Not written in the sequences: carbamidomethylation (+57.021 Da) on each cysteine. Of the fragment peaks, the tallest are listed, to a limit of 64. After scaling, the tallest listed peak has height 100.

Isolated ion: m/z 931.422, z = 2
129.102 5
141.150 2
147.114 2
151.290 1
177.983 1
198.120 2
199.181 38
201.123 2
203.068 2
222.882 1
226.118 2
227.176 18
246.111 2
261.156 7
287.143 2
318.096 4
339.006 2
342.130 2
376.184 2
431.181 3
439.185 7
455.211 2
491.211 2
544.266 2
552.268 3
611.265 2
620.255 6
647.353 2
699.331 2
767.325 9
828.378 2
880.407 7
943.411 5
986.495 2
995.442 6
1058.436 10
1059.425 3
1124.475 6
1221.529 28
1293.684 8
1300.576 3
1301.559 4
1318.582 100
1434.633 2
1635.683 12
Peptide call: IISDDPPEDLFEDDNK [99%]
Elemental formula: C80H120N18O33
Calculated monoisotopic mass: 1860.8265 Da
Cleavages seen: 12 of 15
Protein's organism: Trichoplusia ni
Matched peaks:
129.102: y1-18
147.114: y1
199.181: a2
201.123: internal IS
203.068: internal SD
227.176: b2
261.156: y2
318.096: internal SDD
342.130: internal PED
376.184: y3
431.181: internal ISDD
439.185: internal DPPE
491.211: y4
544.266: b5
552.268: internal PPEDL
611.265: y10(2+)
620.255: y5
767.325: y6
880.407: y7
995.442: y8
1124.475: y9
1221.529: y10
1300.576: y11-18
1301.559: y11-17
1318.582: y11
1635.683: y14

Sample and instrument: The study's record names Spodoptera frugiperda and Trichoplusia ni. Conditions of this sample: strain: High Five; material: cells; extract: tryptic peptides, high pH reversed-phase prefractionated; method: MaxQuant Andromeda peak list, HCD FTMS. Proteins were digested with trypsin. Charge deconvolution was applied to those fragments whose charge was readable.